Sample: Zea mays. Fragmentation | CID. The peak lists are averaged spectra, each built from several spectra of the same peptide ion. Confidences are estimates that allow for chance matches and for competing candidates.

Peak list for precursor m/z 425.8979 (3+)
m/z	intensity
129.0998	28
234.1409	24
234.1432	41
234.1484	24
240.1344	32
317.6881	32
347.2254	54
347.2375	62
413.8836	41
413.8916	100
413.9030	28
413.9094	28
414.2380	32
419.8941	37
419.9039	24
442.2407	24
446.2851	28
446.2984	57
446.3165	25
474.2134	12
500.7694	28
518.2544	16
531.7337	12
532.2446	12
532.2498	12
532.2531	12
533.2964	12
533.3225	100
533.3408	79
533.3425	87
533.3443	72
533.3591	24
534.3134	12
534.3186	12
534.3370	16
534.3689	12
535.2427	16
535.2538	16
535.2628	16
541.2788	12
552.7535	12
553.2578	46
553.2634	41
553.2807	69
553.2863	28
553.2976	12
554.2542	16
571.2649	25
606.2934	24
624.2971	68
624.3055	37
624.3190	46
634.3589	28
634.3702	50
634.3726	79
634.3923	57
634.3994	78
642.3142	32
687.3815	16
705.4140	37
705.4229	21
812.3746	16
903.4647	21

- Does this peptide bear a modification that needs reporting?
  No, nothing to report.

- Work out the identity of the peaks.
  {"y(2)": 234.1432, "y(3)": 347.2254, "y(4)": 446.2984, "y(5)": 533.3225, "y(6)": 634.3726, "y(6)++": 317.6881, "y(7)": 705.4140, "b(4)": 442.2407, "b(5)": 571.2649, "b(6)": 642.3142, "y(1)-H2O": 129.0998, "y(7)-H2O": 687.3815, "y(9)-H2O": 903.4647, "y(10)-H2O++": 500.7694, "b(2)-H2O": 240.1344, "b(5)-H2O": 553.2634, "b(5)-NH3": 554.2542, "b(6)-H2O": 624.2971, "b(8)-H2O": 812.3746, "a(4)": 414.2380, "prec-H2O+++": 419.8941}

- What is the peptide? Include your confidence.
  1. EKPSEATSVISK: 0.99